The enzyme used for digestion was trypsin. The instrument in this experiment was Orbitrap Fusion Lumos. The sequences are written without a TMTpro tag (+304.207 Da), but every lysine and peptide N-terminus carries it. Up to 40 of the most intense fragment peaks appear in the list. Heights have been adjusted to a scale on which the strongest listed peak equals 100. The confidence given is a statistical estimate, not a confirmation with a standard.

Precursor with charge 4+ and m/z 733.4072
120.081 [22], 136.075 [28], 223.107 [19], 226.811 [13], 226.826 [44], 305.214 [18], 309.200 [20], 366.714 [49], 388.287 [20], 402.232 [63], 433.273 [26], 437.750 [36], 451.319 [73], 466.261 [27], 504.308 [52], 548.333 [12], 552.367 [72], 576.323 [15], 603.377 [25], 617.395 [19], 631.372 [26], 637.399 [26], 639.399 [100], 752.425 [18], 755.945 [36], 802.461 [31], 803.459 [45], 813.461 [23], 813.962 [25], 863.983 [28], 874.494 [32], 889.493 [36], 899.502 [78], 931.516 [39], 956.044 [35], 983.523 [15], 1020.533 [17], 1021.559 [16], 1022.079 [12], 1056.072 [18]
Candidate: QALDAAGFKDTAIMSYSTK, near certain, 99%
Modifications: only the fixed ones | Formula: C112[13C]21H215N25[15N]6O39S | Theoretical neutral mass: 2929.6041 Da | Intensity explained: 71% | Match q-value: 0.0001 | Precursor neutral mass: 2929.600 Da
Fragment assignments: 639.399 y3 | 899.502 b12^2 | 451.319 y1 | 552.367 y2 | 504.308 b2 | 803.459 b5 | 931.516 b7 | 889.493 y5 | 755.945 b9^2 | 956.044 b13^2 | 874.494 b6 | 802.461 y4 | 136.075 imm Y | 863.983 b11^2 | 637.399 GFK internal | 433.273 b1 | 813.962 b10^2 isotope | 813.461 b10^2 | 120.081 imm F | 617.395 b3 | 1056.072 b15-18^2 | 305.214 intact tag | 752.425 GFKD internal | 1020.533 y6 | 1021.559 b14^2 | 548.333 KD internal